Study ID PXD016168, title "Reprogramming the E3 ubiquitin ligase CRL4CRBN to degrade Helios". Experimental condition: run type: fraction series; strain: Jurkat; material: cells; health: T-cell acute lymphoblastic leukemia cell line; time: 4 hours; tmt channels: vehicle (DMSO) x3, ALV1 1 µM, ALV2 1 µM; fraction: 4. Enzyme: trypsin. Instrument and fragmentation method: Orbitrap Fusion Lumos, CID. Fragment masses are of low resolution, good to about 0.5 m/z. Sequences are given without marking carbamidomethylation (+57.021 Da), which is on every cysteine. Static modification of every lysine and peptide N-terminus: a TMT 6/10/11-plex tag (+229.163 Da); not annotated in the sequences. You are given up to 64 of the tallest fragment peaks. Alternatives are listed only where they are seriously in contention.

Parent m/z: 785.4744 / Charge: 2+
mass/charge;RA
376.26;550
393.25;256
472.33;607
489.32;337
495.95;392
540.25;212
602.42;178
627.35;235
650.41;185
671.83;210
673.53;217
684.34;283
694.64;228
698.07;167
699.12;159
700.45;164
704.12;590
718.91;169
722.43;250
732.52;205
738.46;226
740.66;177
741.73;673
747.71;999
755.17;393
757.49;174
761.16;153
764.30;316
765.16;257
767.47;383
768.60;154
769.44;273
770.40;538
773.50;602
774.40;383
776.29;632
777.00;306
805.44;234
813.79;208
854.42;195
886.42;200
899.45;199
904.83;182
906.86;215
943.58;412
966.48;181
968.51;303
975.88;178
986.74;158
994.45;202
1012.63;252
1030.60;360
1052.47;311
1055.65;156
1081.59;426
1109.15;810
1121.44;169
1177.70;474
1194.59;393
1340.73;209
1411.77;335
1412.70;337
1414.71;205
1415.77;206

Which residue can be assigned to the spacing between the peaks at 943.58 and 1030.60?
Gap of 87.02 observed, consistent with residue mass 87.03 for serine (S).

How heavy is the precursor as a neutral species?
Taking the proton mass 1.00728 off the m/z and then multiplying by 2 gives 1568.934 Da.

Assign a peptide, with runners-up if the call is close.
- YFSGLGNIIK (0.99)

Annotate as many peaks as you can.
376.26  y(1)+
489.32  y(2)+
602.42  y(3)+
773.50  y(5)+
943.58  y(7)+
1030.60  y(8)+
1177.70  y(9)+
393.25  b(1)+
540.25  b(2)+
627.35  b(3)+
684.34  b(4)+
854.42  b(6)+
968.51  b(7)+
1081.59  b(8)+
1194.59  b(9)+
1012.63  y(8)-H2O+
769.44  a(5)+
472.33  y(7)++ or y(2)-NH3+
776.29  precursor-H2O++
774.40  y(5)+ iso1

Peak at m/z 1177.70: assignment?
The m/z 1177.70 peak is y(9)+, meaning the last 9 residues (FSGLGNIIK), charge 1+.

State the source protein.
Endonuclease 8-like 2 (NEIL2, Q969S2), residues 225 to 234.

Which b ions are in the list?
b1, b2, b3, b4, b6, b7, b8 and b9.